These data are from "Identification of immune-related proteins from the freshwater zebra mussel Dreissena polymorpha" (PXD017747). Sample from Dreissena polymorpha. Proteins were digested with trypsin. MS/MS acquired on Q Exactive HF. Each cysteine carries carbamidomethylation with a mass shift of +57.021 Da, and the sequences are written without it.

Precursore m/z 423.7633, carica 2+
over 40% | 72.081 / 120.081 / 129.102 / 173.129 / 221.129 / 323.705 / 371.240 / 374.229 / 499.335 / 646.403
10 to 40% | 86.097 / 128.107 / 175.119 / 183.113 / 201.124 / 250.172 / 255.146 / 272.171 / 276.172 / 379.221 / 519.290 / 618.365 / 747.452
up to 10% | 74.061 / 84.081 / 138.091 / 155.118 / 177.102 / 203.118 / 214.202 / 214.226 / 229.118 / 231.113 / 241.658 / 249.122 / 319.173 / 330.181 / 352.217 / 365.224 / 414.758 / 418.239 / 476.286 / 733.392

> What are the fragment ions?
175.119 is y1, 272.171 is y2, 371.240 is y3, 499.335 is y4, 250.172 is y4 2+, 646.403 is y5, 323.705 is y5 2+, 747.452 is y6, 374.229 is y6 2+, 201.124 is b2, 476.286 is b4, 255.146 is y2-NH3, 241.658 is y4-NH3 2+, 365.224 is y6-H2O 2+, 183.113 is b2-H2O, 330.181 is b3-H2O, 173.129 is a2, 414.758 is prec-H2O 2+, 221.129 is internal TF-CO, 231.113 is internal TF-H2O, 249.122 is internal TF, 276.172 is internal FK, 72.081 is immonium V, 74.061 is immonium T, 84.081 is immonium K-NH3, 120.081 is immonium F

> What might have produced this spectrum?
VTFKVPR
Certainty: 99%
Could also be: none close

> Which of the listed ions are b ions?
b2 and b4.

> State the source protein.
Vitellogenin domain-containing protein (DPMN_192633, A0A9D4BFA6), residues 79 to 85.

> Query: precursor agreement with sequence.
Compared with the calculated m/z (423.7634), the error amounts to -0.3 ppm.

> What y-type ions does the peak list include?
y1, y2, y3, y4, y5 and y6.